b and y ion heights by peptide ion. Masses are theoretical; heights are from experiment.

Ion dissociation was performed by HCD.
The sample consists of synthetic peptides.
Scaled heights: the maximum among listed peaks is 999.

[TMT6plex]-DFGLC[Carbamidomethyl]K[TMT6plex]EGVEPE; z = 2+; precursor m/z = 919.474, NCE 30
148.060 40 y1
245.113 220 y2
345.197 190 b1
374.156 10 y3
492.266 50 b2
549.287 40 b3
590.333 50 b6^2
654.855 190 b7^2
662.371 50 b4
683.365 180 b8^2
732.900 330 b9^2
797.421 999 b10^2
822.402 20 b5
845.947 50 b11^2
1016.546 10 y7
1176.577 20 y8
1308.702 20 b7
1346.682 20 y10
1365.724 10 b8
1464.792 20 b9
1493.751 20 y11
1593.835 20 b10

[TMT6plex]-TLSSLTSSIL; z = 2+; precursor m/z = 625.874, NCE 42
132.102 30 y1
245.186 50 y2
331.218 110 b1
444.302 150 b2
531.334 210 b3
618.366 999 b4
731.450 599 b5
832.498 160 b6
919.530 90 b7
920.530 20 y9
1006.562 30 b8

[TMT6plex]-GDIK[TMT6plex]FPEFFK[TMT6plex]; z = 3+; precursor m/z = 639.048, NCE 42
287.192 100 b1
376.276 480 y1
402.219 999 b2
436.784 410 b4^2
448.758 10 y5^2
510.318 260 b5^2
515.303 190 b3
523.344 290 y2
558.845 20 b6^2
623.366 250 b7^2
670.413 260 y3
696.900 80 b8^2
700.921 50 y7^2
757.463 100 y8^2
770.434 30 b9^2
799.455 80 y4
872.561 70 b4
896.508 450 y5
1019.629 40 b5
1043.576 110 y6
1245.724 30 b7

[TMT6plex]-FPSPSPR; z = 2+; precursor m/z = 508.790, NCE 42
175.119 428 y1
228.632 11 y4^2
272.172 252 y2
359.204 33 y3
377.239 999 b1
456.257 241 y4
474.291 66 b2
561.323 604 b3
640.341 966 y6
745.408 209 b5

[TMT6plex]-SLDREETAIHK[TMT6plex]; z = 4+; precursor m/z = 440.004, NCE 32
257.171 779 y2^2
313.713 50 y3^2
317.202 30 b1
349.232 10 y4^2
351.211 30 b4^2
376.276 739 y1
399.755 30 y5^2
404.901 60 y8^3
415.732 20 b5^2
430.286 60 b2
461.247 40 b10^3
464.277 20 y6^2
480.253 110 b6^2
513.335 480 y2
528.798 30 y7^2
530.777 300 b7^2
545.313 110 b3
566.296 999 b8^2
622.838 609 b9^2
626.419 10 y3
691.367 10 b10^2
1060.547 10 b7
1131.584 70 b8